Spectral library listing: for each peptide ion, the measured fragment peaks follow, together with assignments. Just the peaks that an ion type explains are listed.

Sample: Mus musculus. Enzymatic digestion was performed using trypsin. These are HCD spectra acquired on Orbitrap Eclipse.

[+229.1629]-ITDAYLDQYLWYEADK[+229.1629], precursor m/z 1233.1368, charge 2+
1313.66 (3) [b9 iso1],
1312.66 (2) [b9],
1285.67 (2) [a9 iso1],
1284.66 (2) [a9],
1149.59 (4) [b8],
1040.52 (2) [y6],
1021.54 (11) [b7],
906.51 (5) [b6],
854.44 (5) [y5],
793.43 (14) [b5],
765.43 (5) [a5],
691.38 (4) [y4],
630.36 (20) [b4],
602.37 (2) [a4],
562.34 (7) [y3],
559.33 (43) [b3],
541.32 (2) [b3-18],
520.24 (2) [int. YLDQ],
491.30 (7) [y2],
444.30 (6) [b2],
426.29 (2) [b2-18],
416.31 (2) [a2],
407.16 (3) [int. DQY],
405.21 (2) [int. QYL],
376.28 (36) [y1],
357.18 (3) [int. LDQ],
343.25 (20) [b1],
315.26 (19) [a1],
300.17 (2) [int. LW],
288.12 (3) [int. TDA],
277.15 (2) [int. YL],
249.16 (2) [int. YL-28],
244.09 (4) [int. DQ],
230.17 (100) [whole tag],
229.12 (2) [int. LD],
217.08 (3) [int. TD],
201.12 (1) [int. LD-28],
159.09 (6) [imm. W],
136.08 (8) [imm. Y]
Reliability: 0.99